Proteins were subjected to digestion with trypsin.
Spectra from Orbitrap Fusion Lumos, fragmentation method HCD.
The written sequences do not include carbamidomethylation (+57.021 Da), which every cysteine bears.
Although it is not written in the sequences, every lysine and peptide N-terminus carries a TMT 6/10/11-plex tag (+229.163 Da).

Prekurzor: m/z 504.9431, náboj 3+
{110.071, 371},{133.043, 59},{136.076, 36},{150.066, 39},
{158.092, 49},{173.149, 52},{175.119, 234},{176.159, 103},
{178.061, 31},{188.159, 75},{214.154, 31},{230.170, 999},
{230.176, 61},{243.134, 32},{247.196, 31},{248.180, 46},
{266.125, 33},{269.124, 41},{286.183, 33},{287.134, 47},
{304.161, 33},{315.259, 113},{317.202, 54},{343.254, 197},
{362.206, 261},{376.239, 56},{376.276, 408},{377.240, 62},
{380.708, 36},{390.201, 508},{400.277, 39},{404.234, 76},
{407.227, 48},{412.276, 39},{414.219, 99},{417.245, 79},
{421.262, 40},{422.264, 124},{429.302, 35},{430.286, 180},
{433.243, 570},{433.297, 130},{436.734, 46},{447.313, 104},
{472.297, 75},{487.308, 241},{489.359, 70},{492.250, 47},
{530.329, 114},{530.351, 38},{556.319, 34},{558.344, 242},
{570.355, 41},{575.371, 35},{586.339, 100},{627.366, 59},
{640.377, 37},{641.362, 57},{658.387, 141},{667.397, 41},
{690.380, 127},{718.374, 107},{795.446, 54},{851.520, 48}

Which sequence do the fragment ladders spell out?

The precursor m/z of 504.9431 at charge 3+ translates to a neutral mass of 1511.807 Da.

y series, read from the C-terminus, starting from water plus a proton (19.018):
y1 175.119: +156.101 = R
y2 304.161: +129.042 = E
y3 417.245: +113.084 = L/I
y4 530.329: +113.084 = L/I
y5 658.387: +128.058 = Q
y6 795.446: +137.059 = H
Intact peptide (MH+) less the final y ion: 717.37 = a gap (residues unknown)

Beginning at a proton (1.007), read the b ions from the N-terminus:
b1 343.254: +342.247 = L/I with the terminal +229.16
b2 430.286: +87.032 = S
b3 558.344: +128.058 = Q
b4 718.374: +160.030 = C(+57.02)

The peptide matched here is LSQCHQLLER; its mass is calculated as 1511.808 Da. The masses do not tell L from I, so that choice is not read from the ladders.

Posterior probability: 99%
Identified fragments: {"H immonium": 110.071, "C(cam) immonium": 133.043, "y1-NH3": 158.092, "y1": 175.119, "intact tag": 230.170, "y2-NH3": 287.134, "y2": 304.161, "a1": 315.259, "b1": 343.254, "b2-H2O": 412.276, "y3": 417.245, "b2": 430.286, "b6^2+": 492.250, "y4": 530.329, "a3": 530.351, "b3": 558.344, "y5-H2O": 640.377, "y5-NH3": 641.362, "y5": 658.387, "a4": 690.380, "b4": 718.374, "y6": 795.446}